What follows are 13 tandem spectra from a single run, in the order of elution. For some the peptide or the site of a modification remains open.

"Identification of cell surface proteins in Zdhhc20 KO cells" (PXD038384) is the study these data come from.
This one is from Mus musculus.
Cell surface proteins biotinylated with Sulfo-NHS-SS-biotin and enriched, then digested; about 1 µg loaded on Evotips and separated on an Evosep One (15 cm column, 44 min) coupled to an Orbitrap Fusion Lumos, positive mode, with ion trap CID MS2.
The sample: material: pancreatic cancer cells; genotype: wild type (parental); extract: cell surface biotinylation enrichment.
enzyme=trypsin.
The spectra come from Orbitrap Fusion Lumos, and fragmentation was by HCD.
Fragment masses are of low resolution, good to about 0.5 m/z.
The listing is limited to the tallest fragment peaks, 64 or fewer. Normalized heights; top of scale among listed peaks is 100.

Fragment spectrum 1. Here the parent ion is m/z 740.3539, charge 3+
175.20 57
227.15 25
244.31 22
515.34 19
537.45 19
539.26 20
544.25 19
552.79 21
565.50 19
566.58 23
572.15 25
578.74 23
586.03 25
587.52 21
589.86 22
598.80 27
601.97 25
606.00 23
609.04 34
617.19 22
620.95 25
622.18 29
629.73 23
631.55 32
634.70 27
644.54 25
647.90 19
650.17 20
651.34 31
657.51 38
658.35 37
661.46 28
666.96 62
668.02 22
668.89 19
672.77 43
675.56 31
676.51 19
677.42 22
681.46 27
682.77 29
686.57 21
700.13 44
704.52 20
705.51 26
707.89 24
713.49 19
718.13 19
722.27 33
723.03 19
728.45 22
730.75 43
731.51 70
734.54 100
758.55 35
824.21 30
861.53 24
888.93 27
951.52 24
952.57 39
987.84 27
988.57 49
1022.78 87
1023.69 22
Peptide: SRAEQMASVQNAQRENAGDR as its M+1 isotope
Probability correct: 0.99
Competing matches: -
Protein's organism: Mus musculus
Peak labels:
y1	175.20
y6	661.46
y14^2	758.55
y15^2	824.21
y17^2	952.57
y18^2	987.84
b2	244.31
b5	572.15
b8	861.53
b11^2	601.97
b19^2	1022.78
b2-17	227.15

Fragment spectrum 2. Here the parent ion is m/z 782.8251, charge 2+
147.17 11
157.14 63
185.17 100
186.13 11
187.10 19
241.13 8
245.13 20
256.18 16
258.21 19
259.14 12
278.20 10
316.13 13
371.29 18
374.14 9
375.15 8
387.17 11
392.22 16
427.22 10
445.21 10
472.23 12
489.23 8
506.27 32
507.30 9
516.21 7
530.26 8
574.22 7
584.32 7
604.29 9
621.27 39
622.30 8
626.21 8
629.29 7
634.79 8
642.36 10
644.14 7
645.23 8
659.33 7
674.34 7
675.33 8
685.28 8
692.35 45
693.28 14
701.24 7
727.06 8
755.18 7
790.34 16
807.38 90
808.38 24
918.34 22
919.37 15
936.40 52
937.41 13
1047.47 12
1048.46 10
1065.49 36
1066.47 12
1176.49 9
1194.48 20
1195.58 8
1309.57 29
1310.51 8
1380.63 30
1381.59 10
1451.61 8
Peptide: LAADEEEN[+0.9840]ADNNMK
Probability correct: 0.60
Competing matches: LAADEEENADN[+0.9840]NMK [0.30]
Protein's organism: Mus musculus
Peak labels (first sequence):
y1	147.17
y2	278.20
y3	392.22
y4	506.27
y5	621.27
y6	692.35
y7	807.38
y8	936.40
y9	1065.49
y10	1194.48
y11	1309.57
y12	1380.63
y13	1451.61
b2	185.17
b3	256.18
b4	371.29
b6	629.29
y3-18	374.14
y4-17	489.23
y5-17	604.29
y6-18	674.34
y6-17	675.33
y7-17	790.34
y8-18	918.34
y9-18	1047.47
y10-18	1176.49
a2	157.14
a5	472.23
y4 13C	507.30
y5 13C	622.30
y6 13C	693.28
y7 13C	808.38
y8 13C	937.41
y9 13C	1066.47
y10 13C	1195.58
y11 13C	1310.51
y12 13C	1381.59

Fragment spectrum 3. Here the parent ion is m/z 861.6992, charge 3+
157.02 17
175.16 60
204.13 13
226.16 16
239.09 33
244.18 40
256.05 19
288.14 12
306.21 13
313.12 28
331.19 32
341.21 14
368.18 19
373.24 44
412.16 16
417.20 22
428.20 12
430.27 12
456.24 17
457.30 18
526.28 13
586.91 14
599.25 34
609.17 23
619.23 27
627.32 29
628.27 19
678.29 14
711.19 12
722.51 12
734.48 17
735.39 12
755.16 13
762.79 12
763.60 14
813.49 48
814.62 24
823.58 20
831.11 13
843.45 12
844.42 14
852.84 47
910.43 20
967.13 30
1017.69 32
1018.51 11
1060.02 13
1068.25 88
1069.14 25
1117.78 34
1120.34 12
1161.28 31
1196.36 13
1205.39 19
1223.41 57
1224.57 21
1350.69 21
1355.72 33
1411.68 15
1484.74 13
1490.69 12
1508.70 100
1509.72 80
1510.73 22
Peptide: SSSSVTTSEAHPSTPCSSDDSDLER as its M+1 isotope
Probability correct: 0.99
Competing matches: -
Protein's organism: Mus musculus
Peak labels:
y3	417.20
y5	619.23
y6	734.48
y11	1223.41
y13	1411.68
y14	1508.70
y14^2	755.16
y15^2	823.58
y18^2	967.13
y19^2	1017.69
y20^2	1068.25
y21^2	1117.78
y22^2	1161.28
y11-18	1205.39
b3-18	244.18
b4-18	331.19
b5-18	430.27
b2-18 or y1-18	157.02
y1 or b2	175.16
y11 13C	1224.57
y14 13C	1509.72

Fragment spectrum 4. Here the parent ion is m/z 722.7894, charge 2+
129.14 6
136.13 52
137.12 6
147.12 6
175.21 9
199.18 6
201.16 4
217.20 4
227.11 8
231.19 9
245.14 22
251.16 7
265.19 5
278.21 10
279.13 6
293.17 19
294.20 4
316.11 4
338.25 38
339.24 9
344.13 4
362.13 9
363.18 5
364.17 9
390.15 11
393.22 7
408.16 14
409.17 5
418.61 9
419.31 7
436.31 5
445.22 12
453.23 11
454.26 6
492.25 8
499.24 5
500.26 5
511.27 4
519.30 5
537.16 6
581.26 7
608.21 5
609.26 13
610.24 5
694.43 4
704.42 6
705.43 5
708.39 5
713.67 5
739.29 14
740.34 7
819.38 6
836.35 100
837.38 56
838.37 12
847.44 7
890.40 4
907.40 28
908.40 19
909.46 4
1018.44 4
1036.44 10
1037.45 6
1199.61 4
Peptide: EDYEAPGNDDYR as its M+1 isotope
Probability correct: 0.99
Competing matches: -
Protein's organism: Mus musculus
Peak labels:
y1	175.21
y2	338.25
y3	453.23
y6	739.29
y7	836.35
y7^2	418.61
y8	907.40
y9	1036.44
y10	1199.61
b2	245.14
b3	408.16
b4	537.16
b5	608.21
y7-17	819.38
y8-17	890.40
y8-18^2	445.22
y9-18	1018.44
b2-18	227.11
b3-18	390.15
a2	217.20
imm. Y	136.13
b3 13C	409.17
y6 13C	740.34
y7 13C	837.38
y8 13C	908.40
y9 13C	1037.45

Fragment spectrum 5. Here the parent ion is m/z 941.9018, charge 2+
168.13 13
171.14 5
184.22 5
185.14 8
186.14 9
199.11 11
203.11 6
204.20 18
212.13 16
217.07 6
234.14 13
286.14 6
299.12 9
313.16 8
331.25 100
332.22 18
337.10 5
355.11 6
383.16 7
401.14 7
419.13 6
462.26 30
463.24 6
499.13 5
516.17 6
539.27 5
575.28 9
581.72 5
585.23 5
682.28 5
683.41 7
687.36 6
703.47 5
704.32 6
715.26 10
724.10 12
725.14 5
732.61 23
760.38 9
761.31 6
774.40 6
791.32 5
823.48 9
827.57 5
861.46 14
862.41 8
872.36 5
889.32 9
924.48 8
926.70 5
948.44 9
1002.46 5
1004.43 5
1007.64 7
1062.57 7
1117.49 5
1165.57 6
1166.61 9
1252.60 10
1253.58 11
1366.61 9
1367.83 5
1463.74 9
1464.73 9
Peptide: ESSDPNSCNSTGQLMPSK as its M+1 isotope
Probability correct: 0.99
Competing matches: -
Protein's organism: Mus musculus
Peak labels:
y2	234.14
y3	331.25
y4	462.26
y5	575.28
y6	703.47
y7	760.38
y8	861.46
y9	948.44
y10	1062.57
y11	1165.57
y12	1252.60
y13	1366.61
y14	1463.74
y14^2	732.61
b4	419.13
b5	516.17
y3-18	313.16
b2-18	199.11
b3-18	286.14
b4-18	401.14
b5-17	499.13
b10-17	1004.43
y4 13C	463.24
y8 13C	862.41
y14 13C	1464.73

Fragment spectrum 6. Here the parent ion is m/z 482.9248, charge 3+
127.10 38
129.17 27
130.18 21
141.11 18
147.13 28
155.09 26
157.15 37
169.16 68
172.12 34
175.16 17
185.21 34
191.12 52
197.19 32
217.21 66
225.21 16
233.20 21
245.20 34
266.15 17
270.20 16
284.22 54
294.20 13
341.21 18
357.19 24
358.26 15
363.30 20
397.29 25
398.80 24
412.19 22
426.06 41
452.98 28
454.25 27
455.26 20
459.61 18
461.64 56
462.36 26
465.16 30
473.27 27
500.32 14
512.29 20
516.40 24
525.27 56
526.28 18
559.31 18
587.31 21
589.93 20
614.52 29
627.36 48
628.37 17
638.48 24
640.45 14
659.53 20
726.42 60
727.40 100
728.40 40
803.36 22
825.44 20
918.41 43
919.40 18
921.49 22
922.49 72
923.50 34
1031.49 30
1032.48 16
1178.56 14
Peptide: LAGDPAPVVN[+0.9840]DIHK
Probability correct: 0.99
Competing matches: -
Peak labels:
y1	147.13
y2	284.22
y3	397.29
y4	512.29
y5	627.36
y6	726.42
y7	825.44
y8	922.49
y8^2	461.64
b2	185.21
b4	357.19
b5	454.25
b6	525.27
y1-18	129.17
y2-18	266.15
y8-18^2	452.98
a2	157.15
b6 13C	526.28
y5 13C	628.37
y8 13C	923.50

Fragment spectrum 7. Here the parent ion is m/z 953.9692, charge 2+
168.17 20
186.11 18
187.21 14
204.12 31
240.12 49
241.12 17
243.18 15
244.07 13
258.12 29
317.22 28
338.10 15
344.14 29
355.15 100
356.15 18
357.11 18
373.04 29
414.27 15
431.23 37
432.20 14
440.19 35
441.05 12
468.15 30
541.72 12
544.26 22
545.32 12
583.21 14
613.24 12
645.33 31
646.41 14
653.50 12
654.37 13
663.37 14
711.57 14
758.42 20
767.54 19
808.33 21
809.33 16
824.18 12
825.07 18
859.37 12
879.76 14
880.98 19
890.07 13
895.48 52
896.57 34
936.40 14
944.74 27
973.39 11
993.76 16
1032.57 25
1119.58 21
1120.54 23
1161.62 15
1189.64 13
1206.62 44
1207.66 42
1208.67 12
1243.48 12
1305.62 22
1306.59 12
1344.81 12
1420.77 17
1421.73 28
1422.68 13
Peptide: EQDIDVSSHSYTINGLK as its M+1 isotope
Probability correct: 0.99
Competing matches: -
Protein's organism: Mus musculus
Peak labels:
y3	317.22
y4	431.23
y5	544.26
y6	645.33
y7	808.33
y8	895.48
y9	1032.57
y10	1119.58
y11	1206.62
y12	1305.62
y12^2	653.50
y13	1420.77
y14^2	767.54
y15^2	825.07
b2	258.12
b3	373.04
y2-17	243.18
y4-17	414.27
b2-18	240.12
b3-18	355.15
b4-18	468.15
b5-18	583.21
b11-18	1243.48
y4 13C	432.20
y6 13C	646.41
y8 13C	896.57
y12 13C	1306.59

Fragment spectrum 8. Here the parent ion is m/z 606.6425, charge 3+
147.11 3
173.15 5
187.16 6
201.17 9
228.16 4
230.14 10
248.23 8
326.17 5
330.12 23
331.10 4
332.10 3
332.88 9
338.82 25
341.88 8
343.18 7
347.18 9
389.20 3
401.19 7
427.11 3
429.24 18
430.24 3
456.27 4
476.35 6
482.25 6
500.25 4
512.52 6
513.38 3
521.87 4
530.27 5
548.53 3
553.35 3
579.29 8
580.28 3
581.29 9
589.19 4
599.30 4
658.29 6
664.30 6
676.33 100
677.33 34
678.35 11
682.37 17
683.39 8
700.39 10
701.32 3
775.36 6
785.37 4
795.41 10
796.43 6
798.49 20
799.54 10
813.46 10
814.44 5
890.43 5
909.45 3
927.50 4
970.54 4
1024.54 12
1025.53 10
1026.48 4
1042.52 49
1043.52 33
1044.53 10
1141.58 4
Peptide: EDVRVTLNDVPCEVTK as its M+1 isotope
Probability correct: 0.99
Competing matches: -
Peak labels:
y1	147.11
y2	248.23
y3	347.18
y4	476.35
y5	579.29
y6	676.33
y6^2	338.82
y7	775.36
y8	890.43
b4	500.25
b5	599.30
b6	700.39
b7	813.46
b8	927.50
b9	1042.52
b9^2	521.87
b10	1141.58
y2-18	230.14
y6-18	658.29
b3-18	326.17
b4-18	482.25
b5-18	581.29
b6-18	682.37
b6-18^2	341.88
b7-18	795.41
b8-18	909.45
b9-18	1024.54
y5 13C	580.28
y6 13C	677.33
b6 13C	701.32
b7 13C	814.44
b9-18 13C	1025.53
b9 13C	1043.52

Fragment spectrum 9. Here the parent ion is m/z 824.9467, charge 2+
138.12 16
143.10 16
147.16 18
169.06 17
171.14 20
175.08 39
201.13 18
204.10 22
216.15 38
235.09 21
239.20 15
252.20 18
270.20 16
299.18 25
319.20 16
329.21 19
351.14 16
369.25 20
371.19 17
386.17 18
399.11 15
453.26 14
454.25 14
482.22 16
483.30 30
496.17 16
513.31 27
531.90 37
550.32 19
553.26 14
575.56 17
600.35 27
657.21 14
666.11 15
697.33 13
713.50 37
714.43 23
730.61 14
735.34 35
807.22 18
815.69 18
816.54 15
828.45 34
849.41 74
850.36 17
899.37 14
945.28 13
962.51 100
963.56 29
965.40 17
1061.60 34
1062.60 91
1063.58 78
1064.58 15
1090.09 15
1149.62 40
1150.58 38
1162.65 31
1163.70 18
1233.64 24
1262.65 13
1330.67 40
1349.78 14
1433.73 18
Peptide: GLQSLSPHDLSPLQR as its M+1 isotope
Probability correct: 0.99
Competing matches: -
Protein's organism: Mus musculus
Peak labels:
y1	175.08
y4	513.31
y5	600.35
y6	713.50
y7	828.45
y8	965.40
y8^2	483.30
y9	1062.60
y9^2	531.90
y10	1149.62
y10^2	575.56
y11	1262.65
y12	1349.78
b2	171.14
b3	299.18
b4	386.17
b4-17	369.25
b5-17	482.22
a2	143.10
prec-18^2	815.69
y9 13C	1063.58

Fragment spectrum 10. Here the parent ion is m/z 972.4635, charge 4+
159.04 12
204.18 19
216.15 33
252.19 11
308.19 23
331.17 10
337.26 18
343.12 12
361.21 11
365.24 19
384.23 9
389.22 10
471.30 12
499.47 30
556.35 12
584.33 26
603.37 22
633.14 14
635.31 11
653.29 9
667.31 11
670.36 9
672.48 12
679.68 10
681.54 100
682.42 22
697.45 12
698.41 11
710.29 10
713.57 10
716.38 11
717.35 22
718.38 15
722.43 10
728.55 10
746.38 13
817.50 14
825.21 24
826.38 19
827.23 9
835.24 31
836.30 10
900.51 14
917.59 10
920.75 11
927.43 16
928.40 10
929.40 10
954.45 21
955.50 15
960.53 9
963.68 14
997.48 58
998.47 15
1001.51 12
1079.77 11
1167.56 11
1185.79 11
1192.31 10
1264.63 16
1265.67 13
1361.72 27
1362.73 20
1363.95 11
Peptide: DSGTYEQPSPLSHNEESLGSTPPLPPGLPPGHYDSPK as its M+2 isotope
Probability correct: 0.85
Competing matches: -
Protein's organism: Mus musculus
Peak labels:
y3	331.17
y6	746.38
y8	900.51
y9	997.48
y9^2	499.47
y11	1167.56
y11^2	584.33
y12	1264.63
y13	1361.72
y13^2	681.54
y16^2	835.24
y18^2	929.40
b4	361.21
b6	653.29
b34^3	1185.79
b4-18	343.12
b6-18	635.31
y9 13C	998.47
y12 13C	1265.67
y13 13C	1362.73

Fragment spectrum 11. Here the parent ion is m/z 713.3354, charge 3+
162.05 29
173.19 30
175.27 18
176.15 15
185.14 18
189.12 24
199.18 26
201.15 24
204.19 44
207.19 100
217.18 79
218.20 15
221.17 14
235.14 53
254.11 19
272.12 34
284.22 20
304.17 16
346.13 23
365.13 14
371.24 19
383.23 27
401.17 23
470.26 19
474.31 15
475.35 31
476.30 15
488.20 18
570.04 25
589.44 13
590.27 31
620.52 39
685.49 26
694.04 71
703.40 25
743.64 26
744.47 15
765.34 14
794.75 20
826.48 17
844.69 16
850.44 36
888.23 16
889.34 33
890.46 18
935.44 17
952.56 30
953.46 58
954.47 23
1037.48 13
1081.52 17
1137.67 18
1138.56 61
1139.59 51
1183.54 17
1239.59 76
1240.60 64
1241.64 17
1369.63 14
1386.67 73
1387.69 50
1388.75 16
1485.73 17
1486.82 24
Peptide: FSESTTVFTGQCFIDRN[+0.9840]GK
Probability correct: 0.90
Competing matches: -
Protein's organism: Gallus gallus
Peak labels:
y2	204.19
y4	475.35
y5	590.27
y6	703.40
y7	850.44
y8	953.46
y9	1081.52
y10	1138.56
y10^2	570.04
y11	1239.59
y11^2	620.52
y12	1386.67
y12^2	694.04
y13	1485.73
y13^2	743.64
y15^2	844.69
y16^2	888.23
y17^2	952.56
b2	235.14
y8-18	935.44
y12-17	1369.63
b3-18	346.13
a2	207.19
y8 13C	954.47
y10 13C	1139.59
y11 13C	1240.60
y12 13C	1387.69

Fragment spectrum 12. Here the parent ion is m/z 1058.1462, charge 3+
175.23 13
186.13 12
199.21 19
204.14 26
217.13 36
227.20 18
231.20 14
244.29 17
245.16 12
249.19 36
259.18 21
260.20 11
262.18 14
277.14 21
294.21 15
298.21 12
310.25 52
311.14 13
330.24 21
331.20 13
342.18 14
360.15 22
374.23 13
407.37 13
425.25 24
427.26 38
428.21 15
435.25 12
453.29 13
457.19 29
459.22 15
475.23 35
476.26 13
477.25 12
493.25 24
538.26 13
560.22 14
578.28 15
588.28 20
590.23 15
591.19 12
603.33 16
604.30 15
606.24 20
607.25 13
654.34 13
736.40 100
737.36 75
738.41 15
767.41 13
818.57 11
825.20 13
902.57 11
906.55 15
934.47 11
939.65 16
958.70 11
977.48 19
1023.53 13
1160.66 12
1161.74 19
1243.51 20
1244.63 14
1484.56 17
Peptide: EFTDLMIEM[+15.9949]EDQTNDVHEAGIPTLDYK as its M+2 isotope
Probability correct: 0.85
Competing matches: EFTDLMIEM[+15.9949]EDQTN[+0.9840]DVHEAGIPTLDYK as its M+1 isotope [0.05]
Peak labels (first sequence):
y2	310.25
y3	425.25
y4	538.26
y6	736.40
y8	906.55
y9	977.48
y11	1243.51
y17^2	958.70
b2	277.14
b4	493.25
b5	606.24
b20^2	1161.74
b2-18	259.18
b3-18	360.15
b4-18	475.23
b5-18	588.28
a2	249.19
a5	578.28
b4-18 13C	476.26
y11 13C	1244.63

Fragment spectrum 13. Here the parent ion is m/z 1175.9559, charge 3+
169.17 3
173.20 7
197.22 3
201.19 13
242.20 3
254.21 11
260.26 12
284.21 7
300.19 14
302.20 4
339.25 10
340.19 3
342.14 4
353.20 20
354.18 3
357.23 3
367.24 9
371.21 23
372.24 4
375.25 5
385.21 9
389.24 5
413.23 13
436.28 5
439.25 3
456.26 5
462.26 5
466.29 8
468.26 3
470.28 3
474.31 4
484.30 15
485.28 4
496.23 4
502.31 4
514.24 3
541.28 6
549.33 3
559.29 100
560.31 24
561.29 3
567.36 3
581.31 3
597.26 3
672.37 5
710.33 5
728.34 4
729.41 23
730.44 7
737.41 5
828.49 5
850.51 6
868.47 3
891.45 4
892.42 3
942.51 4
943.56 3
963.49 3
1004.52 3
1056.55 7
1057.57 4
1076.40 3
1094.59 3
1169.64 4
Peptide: SLTSIPVGIPEDATTLYLQNNQINNVGIPSDLK as its M+1 isotope
Probability correct: 0.95
Competing matches: -
Protein's organism: Mus musculus
Peak labels:
y2	260.26
y3	375.25
y4	462.26
y5	559.29
y6	672.37
y7	729.41
y8	828.49
y9	942.51
y10	1056.55
b2	201.19
b3	302.20
b4	389.24
b5	502.31
b6^2	300.19
b9	868.47
b11	1094.59
y2-18	242.20
y3-18	357.23
y5-18	541.28
b3-18	284.21
b4-18	371.21
b5-18	484.30
b6-18	581.31
b8-18	737.41
b9-18	850.51
a2	173.20
b4-18 13C	372.24
b5-18 13C	485.28
y5 13C	560.31
y7 13C	730.44